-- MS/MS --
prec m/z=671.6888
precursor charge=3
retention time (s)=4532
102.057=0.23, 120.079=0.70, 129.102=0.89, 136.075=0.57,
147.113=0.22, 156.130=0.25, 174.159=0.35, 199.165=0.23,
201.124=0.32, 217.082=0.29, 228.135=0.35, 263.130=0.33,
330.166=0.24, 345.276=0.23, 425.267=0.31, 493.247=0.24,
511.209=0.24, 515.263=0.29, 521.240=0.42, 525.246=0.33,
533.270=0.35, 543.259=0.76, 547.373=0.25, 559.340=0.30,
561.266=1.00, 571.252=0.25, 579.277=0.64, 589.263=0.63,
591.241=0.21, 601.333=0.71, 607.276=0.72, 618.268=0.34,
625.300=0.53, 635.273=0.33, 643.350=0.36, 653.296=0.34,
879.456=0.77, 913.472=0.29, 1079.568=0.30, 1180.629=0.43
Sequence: TDILNYLTTVGLFDDGKK (prob. 0.90)
Mods: none | Calculated monoisotopic mass: 2012.0466 Da | Matched intensity: 27% | Cleavages seen: 6 of 17 | Neutral mass: 2012.045 Da | Peptide ends: one end was not made by the enzyme | Order not shown by the fragments: T1-D2, L4-L7, T9-V10, G11-K17
Labelled peaks:
imm(F): 120.079
y1-H2O: 129.102
imm(Y): 136.075
y1: 147.113
b2: 217.082
b3: 330.166
y8: 879.456
y10: 1079.568
y11: 1180.629

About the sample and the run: The protease here was trypsin.